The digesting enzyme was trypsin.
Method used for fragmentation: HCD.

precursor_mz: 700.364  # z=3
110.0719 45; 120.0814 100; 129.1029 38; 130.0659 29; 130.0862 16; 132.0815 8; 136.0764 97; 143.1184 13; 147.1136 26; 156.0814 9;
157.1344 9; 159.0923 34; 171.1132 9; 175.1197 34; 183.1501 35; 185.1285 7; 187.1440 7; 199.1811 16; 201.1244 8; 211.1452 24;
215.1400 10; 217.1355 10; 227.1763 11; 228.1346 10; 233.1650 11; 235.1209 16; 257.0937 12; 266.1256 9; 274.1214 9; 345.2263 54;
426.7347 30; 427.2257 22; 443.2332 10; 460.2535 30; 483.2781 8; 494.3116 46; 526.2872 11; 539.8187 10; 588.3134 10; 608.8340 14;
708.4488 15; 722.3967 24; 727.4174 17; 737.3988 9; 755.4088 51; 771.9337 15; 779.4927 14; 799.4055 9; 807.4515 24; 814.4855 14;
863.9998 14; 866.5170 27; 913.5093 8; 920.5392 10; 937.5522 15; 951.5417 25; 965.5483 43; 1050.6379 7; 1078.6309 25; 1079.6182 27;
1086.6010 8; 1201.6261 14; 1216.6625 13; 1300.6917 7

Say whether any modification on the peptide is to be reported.
No.

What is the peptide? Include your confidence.
WSPLTDVVDGYSATLPHLK
Probability: 99%

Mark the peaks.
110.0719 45 imm(H); 120.0814 100 unassigned; 129.1029 38 y1-H2O; 130.0659 29 unassigned; 130.0862 16 y1-NH3; 132.0815 8 unassigned; 136.0764 97 imm(Y); 143.1184 13 unassigned; 147.1136 26 y1; 156.0814 9 unassigned;
157.1344 9 unassigned; 159.0923 34 imm(W); 171.1132 9 unassigned; 175.1197 34 unassigned; 183.1501 35 unassigned; 185.1285 7 unassigned; 187.1440 7 unassigned; 199.1811 16 unassigned; 201.1244 8 unassigned; 211.1452 24 unassigned;
215.1400 10 unassigned; 217.1355 10 unassigned; 227.1763 11 unassigned; 228.1346 10 unassigned; 233.1650 11 unassigned; 235.1209 16 unassigned; 257.0937 12 unassigned; 266.1256 9 unassigned; 274.1214 9 b2; 345.2263 54 unassigned;
426.7347 30 unassigned; 427.2257 22 unassigned; 443.2332 10 unassigned; 460.2535 30 unassigned; 483.2781 8 unassigned; 494.3116 46 y4; 526.2872 11 int PLTDV; 539.8187 10 unassigned; 588.3134 10 unassigned; 608.8340 14 unassigned;
708.4488 15 y6; 722.3967 24 unassigned; 727.4174 17 unassigned; 737.3988 9 unassigned; 755.4088 51 unassigned; 771.9337 15 unassigned; 779.4927 14 y7; 799.4055 9 b7; 807.4515 24 unassigned; 814.4855 14 unassigned;
863.9998 14 unassigned; 866.5170 27 y8; 913.5093 8 y17^2; 920.5392 10 unassigned; 937.5522 15 unassigned; 951.5417 25 unassigned; 965.5483 43 unassigned; 1050.6379 7 unassigned; 1078.6309 25 unassigned; 1079.6182 27 unassigned;
1086.6010 8 y10; 1201.6261 14 y11; 1216.6625 13 unassigned; 1300.6917 7 y12